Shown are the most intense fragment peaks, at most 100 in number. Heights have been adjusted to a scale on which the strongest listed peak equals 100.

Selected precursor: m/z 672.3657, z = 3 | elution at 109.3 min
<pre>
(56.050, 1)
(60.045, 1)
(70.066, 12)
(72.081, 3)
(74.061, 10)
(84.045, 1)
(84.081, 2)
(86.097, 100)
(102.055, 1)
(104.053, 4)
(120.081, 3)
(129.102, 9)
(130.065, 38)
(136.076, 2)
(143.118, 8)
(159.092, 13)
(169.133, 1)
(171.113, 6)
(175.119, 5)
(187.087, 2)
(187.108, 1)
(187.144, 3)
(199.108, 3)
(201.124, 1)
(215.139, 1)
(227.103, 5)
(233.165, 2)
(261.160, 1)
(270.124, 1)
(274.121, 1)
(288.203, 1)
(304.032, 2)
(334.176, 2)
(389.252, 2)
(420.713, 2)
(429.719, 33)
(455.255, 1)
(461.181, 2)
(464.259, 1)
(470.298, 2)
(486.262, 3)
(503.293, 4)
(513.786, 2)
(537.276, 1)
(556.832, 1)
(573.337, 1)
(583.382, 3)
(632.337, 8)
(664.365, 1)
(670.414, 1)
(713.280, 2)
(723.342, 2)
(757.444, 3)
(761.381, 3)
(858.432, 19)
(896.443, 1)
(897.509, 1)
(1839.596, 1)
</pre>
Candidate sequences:
1. KLDILSSWTLPEENTIR 0.99
Elemental formula: C90H147N23O29 | Calculated monoisotopic mass: 2014.0735 Da | Backbone bonds with an ion: 12 of 16 | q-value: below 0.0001 | Protein: Pre-mRNA-processing factor 19 (CNAG_01733, J9W1J2) | Organism: Cryptococcus neoformans | Neutral mass: 2014.075 Da | Order not shown by the fragments: K1-I4, W8-T9
Peak labels: imm(S) = 60.045 | imm(P) = 70.066 | imm(T) = 74.061 | imm(E-H2O) = 84.045 | imm(K-NH3) = 84.081 | imm(L/I) = 86.097 | imm(E) = 102.055 | imm(W) = 159.092 | y1 = 175.119 | int. TL-CO = 187.144 | int. PE-CO = 199.108 | int. LS = 201.124 | int. TL = 215.139 | int. PE = 227.103 | int. SW = 274.121 | y2 = 288.203 | y3 = 389.252 | y7-H2O(2+) = 420.713 | y7(2+) = 429.719 | b4 = 470.298 | y8(2+) = 486.262 | y4 = 503.293 | b9-H2O(2+) = 513.786 | b5 = 583.382 | y5 = 632.337 | b6 = 670.414 | b7 = 757.444 | y6 = 761.381 | y7 = 858.432

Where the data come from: The sample under study is from Cryptococcus neoformans VNI. Cleaved with trypsin. Run on Q Exactive HF.